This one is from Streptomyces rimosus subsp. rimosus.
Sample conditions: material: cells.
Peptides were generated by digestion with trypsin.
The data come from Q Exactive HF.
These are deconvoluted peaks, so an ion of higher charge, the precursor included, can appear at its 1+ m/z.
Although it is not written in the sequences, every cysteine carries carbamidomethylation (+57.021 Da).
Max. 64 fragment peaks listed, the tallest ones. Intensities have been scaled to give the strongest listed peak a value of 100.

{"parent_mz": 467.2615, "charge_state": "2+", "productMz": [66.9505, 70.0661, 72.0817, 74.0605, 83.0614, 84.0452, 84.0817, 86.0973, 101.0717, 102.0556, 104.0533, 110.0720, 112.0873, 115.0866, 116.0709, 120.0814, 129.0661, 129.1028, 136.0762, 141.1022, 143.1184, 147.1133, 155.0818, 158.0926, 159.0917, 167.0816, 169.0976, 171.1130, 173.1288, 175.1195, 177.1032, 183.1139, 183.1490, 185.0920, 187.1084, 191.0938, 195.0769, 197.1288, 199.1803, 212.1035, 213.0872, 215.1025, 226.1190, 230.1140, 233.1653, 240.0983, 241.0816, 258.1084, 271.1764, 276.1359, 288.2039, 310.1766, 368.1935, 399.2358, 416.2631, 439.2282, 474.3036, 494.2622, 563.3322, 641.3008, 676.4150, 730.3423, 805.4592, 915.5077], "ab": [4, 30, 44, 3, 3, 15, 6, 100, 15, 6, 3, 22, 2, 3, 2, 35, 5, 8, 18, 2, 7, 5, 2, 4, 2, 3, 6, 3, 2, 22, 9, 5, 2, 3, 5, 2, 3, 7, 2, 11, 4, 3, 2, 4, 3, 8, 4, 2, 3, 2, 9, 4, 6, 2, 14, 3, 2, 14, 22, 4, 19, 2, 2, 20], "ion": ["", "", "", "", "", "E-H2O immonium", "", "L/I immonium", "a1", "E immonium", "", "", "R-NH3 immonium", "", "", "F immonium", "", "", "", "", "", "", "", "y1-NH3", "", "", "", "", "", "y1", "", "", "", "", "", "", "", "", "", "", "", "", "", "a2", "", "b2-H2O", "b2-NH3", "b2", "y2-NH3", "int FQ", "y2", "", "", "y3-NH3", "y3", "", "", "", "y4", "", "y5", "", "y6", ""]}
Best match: QELFQLR, 0.99
Molecular formula: C42H68N12O12; Calculated monoisotopic mass: 932.5080 Da; Intensity explained: 49%; Backbone bonds with an ion: 6 of 6; Protein match: Uncharacterized protein (SRIMR7_21585, A0ABY3Z4Q3); Location: 356-362; Organism: Streptomyces rimosus